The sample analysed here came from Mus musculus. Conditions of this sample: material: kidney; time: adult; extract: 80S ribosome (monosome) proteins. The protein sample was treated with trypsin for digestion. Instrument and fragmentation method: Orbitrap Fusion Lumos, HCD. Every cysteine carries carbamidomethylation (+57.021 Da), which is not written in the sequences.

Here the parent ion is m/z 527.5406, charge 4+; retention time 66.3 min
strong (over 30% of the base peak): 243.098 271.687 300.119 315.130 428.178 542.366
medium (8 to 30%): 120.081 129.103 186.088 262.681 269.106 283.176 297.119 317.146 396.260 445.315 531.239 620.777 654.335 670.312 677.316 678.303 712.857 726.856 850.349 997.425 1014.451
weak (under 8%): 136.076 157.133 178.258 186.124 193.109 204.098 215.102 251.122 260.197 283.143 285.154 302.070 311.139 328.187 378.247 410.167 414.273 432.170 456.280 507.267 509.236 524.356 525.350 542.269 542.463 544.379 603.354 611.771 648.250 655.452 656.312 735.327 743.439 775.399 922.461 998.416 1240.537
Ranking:
1. HMYVFGDFKDVLIPGKLK (99%)
Modifications: none
Elemental formula: C101H155N23O24S
Theoretical neutral mass: 2106.1336 Da
Error: -0.1 ppm
Explained intensity: 50%
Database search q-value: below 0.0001
From protein: Endoplasmic reticulum resident protein 44 (Erp44, Q9D1Q6)
Position in protein: 328-345
Organism: Mus musculus
Order not fixed by the main ion series: H1-M2, K9-D10, G15-K16, L17-K18
Fragment ions: imm. F = 120.081, y1-H2O = 129.103, imm. Y = 136.076, int GK = 186.124, int DV = 215.102, y2 = 260.197, b2 = 269.106, y5++ = 271.687, int PGK = 283.176, int DVL = 328.187, int IPGK = 396.260, b3 = 432.170, y4 = 445.315, int KDVL = 456.280, b4 = 531.239, y5 = 542.366, b10-H2O++ = 611.771, b10++ = 620.777, y6 = 655.452, b11++ = 670.312, b5 = 678.303, b12++ = 726.856, b6 = 735.327, b7 = 850.349, b8 = 997.425, b10 = 1240.537